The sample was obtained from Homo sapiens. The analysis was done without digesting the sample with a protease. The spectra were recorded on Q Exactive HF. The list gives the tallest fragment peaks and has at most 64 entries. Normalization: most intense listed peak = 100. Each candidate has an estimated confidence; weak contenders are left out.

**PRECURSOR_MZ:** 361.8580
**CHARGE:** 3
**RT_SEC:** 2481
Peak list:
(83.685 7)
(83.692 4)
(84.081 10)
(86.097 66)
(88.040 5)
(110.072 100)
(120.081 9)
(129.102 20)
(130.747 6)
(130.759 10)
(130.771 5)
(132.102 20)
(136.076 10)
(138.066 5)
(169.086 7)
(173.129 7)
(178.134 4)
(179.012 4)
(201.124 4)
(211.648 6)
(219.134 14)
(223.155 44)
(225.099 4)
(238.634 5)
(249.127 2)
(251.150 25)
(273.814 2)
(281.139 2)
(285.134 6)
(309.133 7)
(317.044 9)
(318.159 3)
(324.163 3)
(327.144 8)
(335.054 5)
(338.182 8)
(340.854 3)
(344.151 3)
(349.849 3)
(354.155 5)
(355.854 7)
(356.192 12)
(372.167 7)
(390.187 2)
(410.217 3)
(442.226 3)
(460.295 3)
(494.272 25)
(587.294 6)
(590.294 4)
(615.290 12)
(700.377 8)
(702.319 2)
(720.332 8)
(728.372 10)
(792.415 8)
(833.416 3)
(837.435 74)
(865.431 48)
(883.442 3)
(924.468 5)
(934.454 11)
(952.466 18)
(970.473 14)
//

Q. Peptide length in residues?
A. 9 amino acid residues.

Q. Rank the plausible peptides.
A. HIKDSFHSL (high)

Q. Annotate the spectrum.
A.
84.081  imm. K-NH3
86.097  imm. L/I
88.040  imm. D
110.072  imm. H
120.081  imm. F
132.102  y1
201.124  y2-H2O
219.134  y2
223.155  a2
225.099  internal HS
238.634  b4-H2O^2
251.150  b2
285.134  internal FH
338.182  y3-H2O
354.155  internal SFH-H2O
355.854  p-H2O^3
356.192  y3
372.167  internal SFH
494.272  b4
590.294  y5
700.377  a6
728.372  b6
833.416  y7
837.435  a7
865.431  b7
924.468  a8
934.454  b8-H2O
952.466  b8

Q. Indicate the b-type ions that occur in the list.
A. b2, b4, b6, b7 and b8.

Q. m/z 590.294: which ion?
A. The peak at m/z 590.294 is assigned to y5, which represents the last 5 residues (SFHSL), charge 1+.

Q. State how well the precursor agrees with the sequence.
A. The theoretical m/z is 361.8576, which gives an error of +1.2 ppm.